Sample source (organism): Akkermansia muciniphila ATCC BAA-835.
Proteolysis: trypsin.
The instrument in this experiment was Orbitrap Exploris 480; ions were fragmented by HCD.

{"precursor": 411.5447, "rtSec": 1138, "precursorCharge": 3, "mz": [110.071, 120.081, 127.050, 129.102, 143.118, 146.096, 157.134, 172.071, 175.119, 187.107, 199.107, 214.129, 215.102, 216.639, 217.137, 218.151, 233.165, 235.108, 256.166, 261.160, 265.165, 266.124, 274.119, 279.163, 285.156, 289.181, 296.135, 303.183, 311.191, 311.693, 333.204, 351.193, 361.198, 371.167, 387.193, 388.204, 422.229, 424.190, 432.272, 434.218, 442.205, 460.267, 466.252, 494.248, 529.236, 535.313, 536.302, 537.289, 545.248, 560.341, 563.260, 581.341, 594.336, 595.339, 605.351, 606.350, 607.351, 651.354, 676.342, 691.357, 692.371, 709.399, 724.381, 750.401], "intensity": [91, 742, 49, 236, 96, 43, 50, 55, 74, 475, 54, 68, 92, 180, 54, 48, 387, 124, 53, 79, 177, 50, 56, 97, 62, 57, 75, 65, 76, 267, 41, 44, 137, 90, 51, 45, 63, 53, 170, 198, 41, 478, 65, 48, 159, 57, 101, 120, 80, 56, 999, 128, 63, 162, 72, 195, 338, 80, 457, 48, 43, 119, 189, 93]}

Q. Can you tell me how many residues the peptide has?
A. Number of residues: 11.

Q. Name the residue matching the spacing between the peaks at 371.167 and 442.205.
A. The residue matching the gap of 71.038 is alanine (A), residue mass 71.037.

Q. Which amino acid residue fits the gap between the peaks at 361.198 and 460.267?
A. Between the peaks lies a gap of 99.069, matching valine (V), for which the residue mass is 99.068.

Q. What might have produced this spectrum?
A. GRFVPFSAHQS - confident

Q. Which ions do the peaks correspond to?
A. 110.071 -> immonium H; 120.081 -> immonium F; 214.129 -> b2; 279.163 -> b5++; 296.135 -> int SAH; 333.204 -> a3; 361.198 -> b3; 371.167 -> y3; 424.190 -> y4-H2O; 432.272 -> a4; 442.205 -> y4; 460.267 -> b4; 529.236 -> y5

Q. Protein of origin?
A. MnmC-like methyltransferase domain-containing protein (Amuc_0693, B2UPZ5), residues 216 to 226.

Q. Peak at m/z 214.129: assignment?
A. Ion: b2. m/z: 214.129. Corresponds to the first 2 residues (GR), charge 1+.